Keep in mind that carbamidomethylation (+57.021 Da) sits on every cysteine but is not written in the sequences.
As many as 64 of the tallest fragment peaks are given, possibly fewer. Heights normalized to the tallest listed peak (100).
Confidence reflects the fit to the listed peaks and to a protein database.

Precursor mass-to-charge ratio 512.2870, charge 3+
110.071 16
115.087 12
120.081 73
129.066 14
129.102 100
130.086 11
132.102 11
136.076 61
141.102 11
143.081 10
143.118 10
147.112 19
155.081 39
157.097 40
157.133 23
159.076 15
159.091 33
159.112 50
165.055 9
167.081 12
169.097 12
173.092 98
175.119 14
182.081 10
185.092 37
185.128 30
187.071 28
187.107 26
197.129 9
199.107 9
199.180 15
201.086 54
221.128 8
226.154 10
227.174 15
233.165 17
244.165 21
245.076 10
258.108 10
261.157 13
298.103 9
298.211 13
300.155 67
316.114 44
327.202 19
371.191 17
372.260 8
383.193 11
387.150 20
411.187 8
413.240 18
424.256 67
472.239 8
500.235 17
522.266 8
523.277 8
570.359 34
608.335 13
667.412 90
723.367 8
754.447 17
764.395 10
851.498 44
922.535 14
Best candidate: AEDALLAPSPPTKPK
Posterior probability: 99%
Formula: C69H115N17O22; Precursor error: -0.7 ppm; Backbone bonds with an ion: 12 of 14; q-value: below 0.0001; Protein match: Titin isoform X1 (ttn.1, A0AC58GHJ4); Protein positions: 20420-20434; Order not shown by the fragments: A1-E2, P11-T12
Explained peaks:
110.071 16 ?
115.087 12 ?
120.081 73 ?
129.066 14 ?
129.102 100 y1-18
130.086 11 y1-17
132.102 11 ?
136.076 61 ?
141.102 11 ?
143.081 10 ?
143.118 10 ?
147.112 19 y1
155.081 39 ?
157.097 40 ?
157.133 23 ?
159.076 15 ?
159.091 33 ?
159.112 50 ?
165.055 9 ?
167.081 12 ?
169.097 12 ?
173.092 98 a2
175.119 14 ?
182.081 10 ?
185.092 37 ?
185.128 30 ?
187.071 28 ?
187.107 26 ?
197.129 9 ?
199.107 9 ?
199.180 15 ?
201.086 54 b2
221.128 8 ?
226.154 10 y2-18
227.174 15 ?
233.165 17 ?
244.165 21 y2
245.076 10 ?
258.108 10 ?
261.157 13 ?
298.103 9 b3-18
298.211 13 int ALL
300.155 67 int DAL
316.114 44 b3
327.202 19 int PTK
371.191 17 ?
372.260 8 y3
383.193 11 int SPPT
387.150 20 b4
411.187 8 ?
413.240 18 int DALL
424.256 67 int PPTK
472.239 8 a5
500.235 17 b5
522.266 8 ?
523.277 8 ?
570.359 34 y5
608.335 13 int PSPPTK
667.412 90 y6
723.367 8 ?
754.447 17 y7
764.395 10 ?
851.498 44 y8
922.535 14 y9

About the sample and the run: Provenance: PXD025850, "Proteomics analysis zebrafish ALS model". The sample was prepared from Danio rerio. Sample details: material: whole larvae; time: 6 days post fertilization. Enzyme: trypsin. These spectra were measured on Q Exactive.